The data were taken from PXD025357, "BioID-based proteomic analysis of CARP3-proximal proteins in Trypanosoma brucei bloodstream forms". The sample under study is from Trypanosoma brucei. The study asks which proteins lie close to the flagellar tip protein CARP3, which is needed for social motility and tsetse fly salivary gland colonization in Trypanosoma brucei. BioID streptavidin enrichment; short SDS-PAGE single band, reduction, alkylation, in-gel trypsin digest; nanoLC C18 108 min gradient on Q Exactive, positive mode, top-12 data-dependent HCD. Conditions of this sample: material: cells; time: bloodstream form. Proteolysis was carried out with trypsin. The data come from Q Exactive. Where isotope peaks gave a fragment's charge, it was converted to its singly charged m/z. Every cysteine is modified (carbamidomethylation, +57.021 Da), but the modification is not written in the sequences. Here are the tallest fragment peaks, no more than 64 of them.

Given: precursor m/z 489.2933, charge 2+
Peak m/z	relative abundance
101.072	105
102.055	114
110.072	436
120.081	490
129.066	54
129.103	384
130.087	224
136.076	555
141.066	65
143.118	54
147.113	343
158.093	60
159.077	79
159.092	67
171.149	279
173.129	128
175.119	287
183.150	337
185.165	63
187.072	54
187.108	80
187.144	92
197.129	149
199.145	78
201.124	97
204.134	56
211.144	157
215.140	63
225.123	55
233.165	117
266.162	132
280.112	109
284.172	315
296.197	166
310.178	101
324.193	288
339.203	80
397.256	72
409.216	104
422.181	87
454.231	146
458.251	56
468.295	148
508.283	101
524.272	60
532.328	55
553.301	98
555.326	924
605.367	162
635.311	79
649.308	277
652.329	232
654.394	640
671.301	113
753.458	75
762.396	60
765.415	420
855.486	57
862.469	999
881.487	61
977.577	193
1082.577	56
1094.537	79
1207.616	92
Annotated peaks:
y5 555.326
y6 654.394
Imm-H 110.072
y1-18 129.103
y1 147.113
y2 284.172
b3 324.193
y1-17 130.087
precursor 977.577
a3 296.197
a2 197.129
y4 468.295
y2-18 266.162
Imm-Q 101.072
y7 753.458
y3 397.256
b2 225.123
Potential peptides:
* (pyro)-QLVVSAIHK	0.99
Mods: cyclisation to pyroglutamate on the N-terminus
Elemental formula: C45H76N12O12
Precursor mass error: +1.5 ppm
Intensity explained: 40%
Bond coverage: 7 of 8
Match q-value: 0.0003
Taxon: Trypanosoma brucei